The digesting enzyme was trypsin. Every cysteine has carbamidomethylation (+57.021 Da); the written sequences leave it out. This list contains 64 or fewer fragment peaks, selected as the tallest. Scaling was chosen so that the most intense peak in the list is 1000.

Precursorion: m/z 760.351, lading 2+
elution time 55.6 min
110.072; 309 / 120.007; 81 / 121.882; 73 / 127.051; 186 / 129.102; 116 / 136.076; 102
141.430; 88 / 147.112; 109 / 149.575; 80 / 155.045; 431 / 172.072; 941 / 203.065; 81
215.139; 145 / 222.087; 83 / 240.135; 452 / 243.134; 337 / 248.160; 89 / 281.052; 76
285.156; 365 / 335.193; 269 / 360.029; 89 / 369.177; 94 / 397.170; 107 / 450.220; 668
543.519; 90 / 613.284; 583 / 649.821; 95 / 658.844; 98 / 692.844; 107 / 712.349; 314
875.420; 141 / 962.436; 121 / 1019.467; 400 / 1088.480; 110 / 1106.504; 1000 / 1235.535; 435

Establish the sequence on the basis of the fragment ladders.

The precursor at m/z 760.351, charge 2+, has a neutral mass of 1518.687 Da.

From a start of water plus a proton (19.018), the y ions read from the C-terminal end:
y1 147.112: +128.094 = K
y2 248.160: +101.048 = T
y3 335.193: +87.033 = S
y4 450.220: +115.027 = tentatively D
y5 613.284: +163.064 = Y
y6 712.349: +99.065 = V
y7 875.420: +163.071 = Y
y8 962.436: +87.016 = S
y9 1019.467: +57.031 = G
y10 1106.504: +87.037 = S
y11 1235.535: +129.031 = E
The whole peptide (MH+) lies 284.16 above the last y ion, matching possibly Q + R (order not shown)

b-ion ladder, read starting at the N-terminus, from a single proton (1.007):
b2 172.072: +171.065 = possibly G + N (order not shown)
b3 285.156: +113.084 = L/I

So far the sequence reads (171.065 Da)LESGSYVY(115.027 Da)STK, with masses in place of the unread parts. Any L could be I.

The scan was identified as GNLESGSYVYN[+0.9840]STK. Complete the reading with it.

The gap of 171.065 is GN, calculated 171.064.
The gap of 115.027 is N[+0.9840], calculated 115.027.
Whole peptide: calculated 1518.684 Da, measured 1518.687.

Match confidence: confident, 99%
Ions assigned:
147.112 → y1 +K
248.160 → y2 +T
335.193 → y3 +S
450.220 → y4 +N[+0.9840]
613.284 → y5 +Y
712.349 → y6 +V
875.420 → y7 +Y
962.436 → y8 +S
1019.467 → y9 +G
1106.504 → y10 +S
1235.535 → y11 +E
172.072 → b2 +GN
285.156 → b3 +L
129.102 → y1-H2O
1088.480 → y10-H2O
155.045 → b2-NH3
397.170 → b4-NH3
203.065 → N[+0.9840]S internal
215.139 → LE-CO internal
243.134 → LE internal
136.076 → imm(Y)